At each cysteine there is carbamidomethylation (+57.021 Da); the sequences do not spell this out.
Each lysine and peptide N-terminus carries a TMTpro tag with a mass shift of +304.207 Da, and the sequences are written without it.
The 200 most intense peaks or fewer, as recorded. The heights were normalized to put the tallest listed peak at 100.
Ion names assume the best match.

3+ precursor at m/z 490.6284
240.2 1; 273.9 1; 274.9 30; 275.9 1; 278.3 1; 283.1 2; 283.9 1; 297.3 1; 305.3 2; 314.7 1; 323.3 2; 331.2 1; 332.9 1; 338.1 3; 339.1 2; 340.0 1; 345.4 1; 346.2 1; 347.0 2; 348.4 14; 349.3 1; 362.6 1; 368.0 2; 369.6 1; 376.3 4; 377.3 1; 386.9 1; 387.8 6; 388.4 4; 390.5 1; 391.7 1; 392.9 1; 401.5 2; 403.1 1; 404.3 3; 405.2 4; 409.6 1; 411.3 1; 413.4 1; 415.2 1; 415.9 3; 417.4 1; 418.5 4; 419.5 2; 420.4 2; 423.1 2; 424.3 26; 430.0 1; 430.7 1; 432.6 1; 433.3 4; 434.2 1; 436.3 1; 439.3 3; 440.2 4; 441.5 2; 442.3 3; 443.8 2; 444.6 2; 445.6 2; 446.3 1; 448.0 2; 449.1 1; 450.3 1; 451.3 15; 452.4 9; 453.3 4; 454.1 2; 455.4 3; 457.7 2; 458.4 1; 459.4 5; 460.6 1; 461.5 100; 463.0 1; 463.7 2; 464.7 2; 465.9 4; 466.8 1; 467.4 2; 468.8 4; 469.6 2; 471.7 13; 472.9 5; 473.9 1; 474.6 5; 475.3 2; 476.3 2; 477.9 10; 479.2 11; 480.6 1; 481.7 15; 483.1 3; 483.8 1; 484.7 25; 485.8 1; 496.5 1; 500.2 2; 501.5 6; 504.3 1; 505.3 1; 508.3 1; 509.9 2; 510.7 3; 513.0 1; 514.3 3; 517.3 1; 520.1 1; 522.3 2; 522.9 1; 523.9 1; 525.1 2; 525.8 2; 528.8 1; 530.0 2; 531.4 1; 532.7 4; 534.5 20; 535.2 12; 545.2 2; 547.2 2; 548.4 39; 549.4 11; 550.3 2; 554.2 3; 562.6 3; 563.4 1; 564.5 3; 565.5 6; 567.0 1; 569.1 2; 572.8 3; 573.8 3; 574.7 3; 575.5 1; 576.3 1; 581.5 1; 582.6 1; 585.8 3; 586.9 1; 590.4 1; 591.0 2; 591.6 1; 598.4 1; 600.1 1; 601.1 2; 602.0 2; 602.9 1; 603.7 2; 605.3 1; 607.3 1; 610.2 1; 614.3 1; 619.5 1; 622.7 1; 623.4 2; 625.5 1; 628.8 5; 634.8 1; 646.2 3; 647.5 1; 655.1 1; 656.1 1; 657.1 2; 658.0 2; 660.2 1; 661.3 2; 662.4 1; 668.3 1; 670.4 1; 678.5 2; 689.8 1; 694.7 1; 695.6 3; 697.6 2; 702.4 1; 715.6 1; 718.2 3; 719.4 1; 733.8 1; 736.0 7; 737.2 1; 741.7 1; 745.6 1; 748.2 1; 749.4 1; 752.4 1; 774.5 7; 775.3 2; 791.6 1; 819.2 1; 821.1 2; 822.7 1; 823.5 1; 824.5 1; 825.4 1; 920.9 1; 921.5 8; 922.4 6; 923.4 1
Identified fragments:
mz,ion
451.3,y1 +K
348.4,b3²⁺ +SRM[Oxidation]
274.9,b2²⁺ or y2²⁺
461.5,y5²⁺ or b5²⁺
548.4,y2 or b2
484.7,precursor-H2O³⁺
Match: SRM[Oxidation]NLPK (0.30); alternatively other (0.70)

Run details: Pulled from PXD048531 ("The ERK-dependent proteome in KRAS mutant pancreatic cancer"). Sample origin: Homo sapiens. The study maps ERK-dependent protein and phosphosite changes in KRAS mutant pancreatic cancer cell lines treated with the selective ERK1/2 inhibitor SCH772984 or DMSO for 1 and 24 h. Each cell line forms one TMTpro 16-plex set (quadruplicates per condition and time), fractionated by high-pH reversed phase and analysed for global proteome and Fe-NTA/TiO2-enriched phosphoproteome. Sample details: material: cultured cells; health: pancreatic ductal adenocarcinoma (KRAS mutant); extract: total peptides (global proteome); multiplexed conditions: SCH772984 1 uM vs vehicle (DMSO), 1 h and 24 h; fraction: 8. The peptides result from digestion with trypsin. Measured on Orbitrap Fusion Lumos (CID). Fragment masses are of low resolution, good to about 0.5 m/z.